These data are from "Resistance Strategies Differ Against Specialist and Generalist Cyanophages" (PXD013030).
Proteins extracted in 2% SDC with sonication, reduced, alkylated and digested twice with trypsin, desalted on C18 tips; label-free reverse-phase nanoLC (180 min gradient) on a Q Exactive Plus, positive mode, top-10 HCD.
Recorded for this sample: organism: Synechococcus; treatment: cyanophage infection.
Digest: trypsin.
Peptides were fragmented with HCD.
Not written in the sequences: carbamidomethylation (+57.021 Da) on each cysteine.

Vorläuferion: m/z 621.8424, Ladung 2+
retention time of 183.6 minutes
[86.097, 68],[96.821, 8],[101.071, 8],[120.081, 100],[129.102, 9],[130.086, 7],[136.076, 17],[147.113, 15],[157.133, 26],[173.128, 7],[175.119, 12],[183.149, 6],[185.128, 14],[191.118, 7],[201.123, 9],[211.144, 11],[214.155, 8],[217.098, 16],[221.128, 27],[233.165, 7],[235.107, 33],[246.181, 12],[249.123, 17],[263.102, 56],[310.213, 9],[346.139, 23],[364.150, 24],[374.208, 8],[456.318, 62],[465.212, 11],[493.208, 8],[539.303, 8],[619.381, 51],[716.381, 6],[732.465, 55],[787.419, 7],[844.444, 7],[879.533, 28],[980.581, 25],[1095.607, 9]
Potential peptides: {"FDTFIYPLVK": "99%"}
PTMs: none
Precursor mass error: +0.5 ppm
Share of listed intensity explained: 82%
Order not fixed by the main ion series: P7-L8
Fragment assignments:
[86.097, 68] (imm L/I),[96.821, 8] (n/a),[101.071, 8] (n/a),[120.081, 100] (imm F),[129.102, 9] (y1-H2O+),[130.086, 7] (y1-NH3+),[136.076, 17] (imm Y),[147.113, 15] (y1+),[157.133, 26] (n/a),[173.128, 7] (n/a),[175.119, 12] (n/a),[183.149, 6] (internal PL-CO),[185.128, 14] (n/a),[191.118, 7] (n/a),[201.123, 9] (n/a),[211.144, 11] (internal PL),[214.155, 8] (n/a),[217.098, 16] (n/a),[221.128, 27] (internal TF-CO),[233.165, 7] (n/a),[235.107, 33] (a2+),[246.181, 12] (y2+),[249.123, 17] (internal TF),[263.102, 56] (b2+),[310.213, 9] (internal PLV),[346.139, 23] (b3-H2O+),[364.150, 24] (b3+),[374.208, 8] (internal IYP),[456.318, 62] (y4+),[465.212, 11] (n/a),[493.208, 8] (b4-H2O+),[539.303, 8] (y9-H2O++),[619.381, 51] (y5+),[716.381, 6] (n/a),[732.465, 55] (y6+),[787.419, 7] (n/a),[844.444, 7] (n/a),[879.533, 28] (y7+),[980.581, 25] (y8+),[1095.607, 9] (y9+)